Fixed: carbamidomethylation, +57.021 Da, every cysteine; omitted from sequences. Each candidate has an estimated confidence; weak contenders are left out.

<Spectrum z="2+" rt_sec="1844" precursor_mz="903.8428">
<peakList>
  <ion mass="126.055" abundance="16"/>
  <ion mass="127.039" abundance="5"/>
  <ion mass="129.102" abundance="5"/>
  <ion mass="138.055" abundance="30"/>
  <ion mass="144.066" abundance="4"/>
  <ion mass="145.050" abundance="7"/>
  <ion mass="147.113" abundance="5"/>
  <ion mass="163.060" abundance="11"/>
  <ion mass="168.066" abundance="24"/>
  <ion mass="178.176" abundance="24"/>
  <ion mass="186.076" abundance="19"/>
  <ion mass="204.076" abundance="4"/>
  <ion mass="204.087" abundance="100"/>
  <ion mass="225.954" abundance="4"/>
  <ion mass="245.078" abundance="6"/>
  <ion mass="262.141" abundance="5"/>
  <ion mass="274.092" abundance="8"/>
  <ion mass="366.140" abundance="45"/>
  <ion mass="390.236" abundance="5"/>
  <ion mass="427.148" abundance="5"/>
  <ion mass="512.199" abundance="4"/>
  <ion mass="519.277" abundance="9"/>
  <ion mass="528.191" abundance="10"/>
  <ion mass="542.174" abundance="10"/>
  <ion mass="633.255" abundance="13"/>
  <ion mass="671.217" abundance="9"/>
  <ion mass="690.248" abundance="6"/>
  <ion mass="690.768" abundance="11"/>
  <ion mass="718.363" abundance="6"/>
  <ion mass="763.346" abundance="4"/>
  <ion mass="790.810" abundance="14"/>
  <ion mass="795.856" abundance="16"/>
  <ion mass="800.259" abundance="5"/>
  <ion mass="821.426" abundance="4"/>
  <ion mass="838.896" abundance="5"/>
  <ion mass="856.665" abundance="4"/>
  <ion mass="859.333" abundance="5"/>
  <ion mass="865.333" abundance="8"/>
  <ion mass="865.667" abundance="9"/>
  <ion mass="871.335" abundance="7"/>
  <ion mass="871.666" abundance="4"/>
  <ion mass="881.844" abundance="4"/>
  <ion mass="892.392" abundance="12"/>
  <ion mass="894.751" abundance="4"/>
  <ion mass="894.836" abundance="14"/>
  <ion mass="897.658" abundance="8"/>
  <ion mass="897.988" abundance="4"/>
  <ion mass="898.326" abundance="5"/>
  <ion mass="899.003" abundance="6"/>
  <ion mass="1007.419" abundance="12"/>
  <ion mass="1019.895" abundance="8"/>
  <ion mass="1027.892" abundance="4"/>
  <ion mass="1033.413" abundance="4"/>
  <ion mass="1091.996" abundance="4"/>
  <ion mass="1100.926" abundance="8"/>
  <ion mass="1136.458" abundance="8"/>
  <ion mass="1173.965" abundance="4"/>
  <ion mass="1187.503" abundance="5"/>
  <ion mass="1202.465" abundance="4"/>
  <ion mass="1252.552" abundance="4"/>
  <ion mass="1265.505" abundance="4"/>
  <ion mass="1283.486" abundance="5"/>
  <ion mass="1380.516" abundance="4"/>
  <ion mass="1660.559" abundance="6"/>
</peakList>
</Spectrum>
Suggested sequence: [Gln->pyro-Glu]-QDAEDEEDEEDEKDK
Probability correct: 99%
Calculated mass: 1805.6599 Da
Mass error: +6.2 ppm
Explained intensity: 25%
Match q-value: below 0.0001
Protein: Nuclear migration protein nudC (Nudc, O35685)
Protein positions: 143-157
Order taken from the database: Q1-D2, A3-E4, E10-D11
Fragment annotation:
129.102  y1-H2O
147.113  y1
262.141  y2
390.236  y3
427.148  b4
519.277  y4
542.174  b5
633.255  y10^2
671.217  b6
690.768  y11^2
763.346  y6
790.810  y13^2
800.259  b7
892.392  y7
894.836  parent-H2O^2
1007.419  y8
1136.458  y9
1265.505  y10
1660.559  b14

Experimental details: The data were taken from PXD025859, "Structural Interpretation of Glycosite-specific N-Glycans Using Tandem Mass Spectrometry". Peptides were generated by digestion with trypsin. Recorded with HCD fragmentation (instrument: Orbitrap Fusion Lumos).